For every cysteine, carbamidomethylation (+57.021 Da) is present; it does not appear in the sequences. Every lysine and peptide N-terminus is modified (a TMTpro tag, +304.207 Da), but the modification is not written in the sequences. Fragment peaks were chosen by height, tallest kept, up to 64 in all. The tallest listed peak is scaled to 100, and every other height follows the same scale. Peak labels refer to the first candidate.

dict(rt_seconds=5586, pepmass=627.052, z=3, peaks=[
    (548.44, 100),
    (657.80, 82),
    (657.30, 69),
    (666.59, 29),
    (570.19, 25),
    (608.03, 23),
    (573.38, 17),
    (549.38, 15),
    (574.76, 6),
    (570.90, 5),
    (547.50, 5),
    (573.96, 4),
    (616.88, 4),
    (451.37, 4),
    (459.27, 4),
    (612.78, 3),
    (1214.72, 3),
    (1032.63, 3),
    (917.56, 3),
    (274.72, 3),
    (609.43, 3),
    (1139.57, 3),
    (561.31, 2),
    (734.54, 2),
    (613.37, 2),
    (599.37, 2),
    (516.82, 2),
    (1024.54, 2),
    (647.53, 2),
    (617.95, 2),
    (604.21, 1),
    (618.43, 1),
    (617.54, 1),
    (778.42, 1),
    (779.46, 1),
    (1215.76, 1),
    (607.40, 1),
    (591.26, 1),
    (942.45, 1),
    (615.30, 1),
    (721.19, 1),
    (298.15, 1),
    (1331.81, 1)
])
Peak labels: y1 +K 451.37, y2 +P 548.44, y2++ 274.72, y4 +SV 734.54, b7 1032.63, b8++ +I 573.38, b9++ +S 616.88, b10 +V 1331.81, b10++ 666.59, b9-H2O 1214.72, b9-H2O++ 608.03, b10-H2O++ 657.80, y2 13C 549.38, b9-H2O 13C 1215.76
Matches:
  LTIDGVEISVPK | fairly confident, 85%
  something else | doubtful, 15%
Modifications: only the fixed ones | Molecular formula: C73[13C]14H149N15[15N]4O25 | Explained intensity: 65% | Cleavages seen: 5 of 11 | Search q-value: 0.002 | From protein: NADH-quinone oxidoreductase (J4032_03370, A0ABY3WLF5) | Species: Streptomyces formicae | Precursor neutral mass: 1878.134 Da | Termini: one end was not made by the enzyme | Residues the ladder does not order: L1-E7

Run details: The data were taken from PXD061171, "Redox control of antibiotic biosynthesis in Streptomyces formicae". Sample: Streptomyces formicae. Experimental condition: material: whole-cell biomass; medium: SFM agar; time: 5 days growth. The proteins underwent trypsin digestion. Acquisition: CID on Orbitrap Eclipse. Fragments were measured at unit resolution, so match them within 0.5 m/z.